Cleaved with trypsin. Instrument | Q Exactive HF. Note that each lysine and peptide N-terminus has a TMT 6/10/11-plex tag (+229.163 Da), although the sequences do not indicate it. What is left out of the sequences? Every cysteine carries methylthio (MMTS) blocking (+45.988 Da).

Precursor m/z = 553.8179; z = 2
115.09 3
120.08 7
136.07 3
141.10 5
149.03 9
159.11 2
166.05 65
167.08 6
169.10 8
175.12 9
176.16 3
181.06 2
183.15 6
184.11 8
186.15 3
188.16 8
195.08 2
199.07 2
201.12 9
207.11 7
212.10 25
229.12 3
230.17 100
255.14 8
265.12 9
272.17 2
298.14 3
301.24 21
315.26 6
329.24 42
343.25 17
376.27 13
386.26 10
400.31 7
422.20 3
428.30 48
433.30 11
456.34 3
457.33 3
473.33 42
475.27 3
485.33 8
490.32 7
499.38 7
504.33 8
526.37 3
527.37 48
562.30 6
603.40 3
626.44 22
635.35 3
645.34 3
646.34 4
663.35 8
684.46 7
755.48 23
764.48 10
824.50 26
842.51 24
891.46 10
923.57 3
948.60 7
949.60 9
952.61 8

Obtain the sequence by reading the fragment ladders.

The precursor at m/z 553.8179 with charge 2+ has a neutral mass of 1105.621 Da.

From the N-terminus, the b series, with one proton (1.007) as its origin:
b1 329.24: +328.23 = V with the terminal +229.16
b2 428.30: +99.06 = V
b3 527.37: +99.07 = V
b4 626.44: +99.07 = V
b5 755.48: +129.04 = E
b6 842.51: +87.03 = S
Between the last b ion and the whole peptide (MH+ - H2O): 246.11 = a gap that could be M(+15.99) + V

Putting the steps together: VVVVES<gap 246.11>. This is not a full sequence.

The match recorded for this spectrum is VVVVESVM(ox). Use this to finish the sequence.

Gap 246.11 -> VM(ox) (246.104)
Calculated mass 1105.626 Da; observed 1105.621 Da.

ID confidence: near certain
Ions assigned: y1+ at 166.05, y2-CH4SO+ at 201.12, internal VE at 229.12, cleaved tag at 230.17, y2+ at 265.12, a1+ at 301.24, b1+ at 329.24, a2+ at 400.31, b2+ at 428.30, a3+ at 499.38, b3+ at 527.37, b4+ at 626.44, b5+ at 755.48, b6-H2O+ at 824.50, b6+ at 842.51, b7-H2O+ at 923.57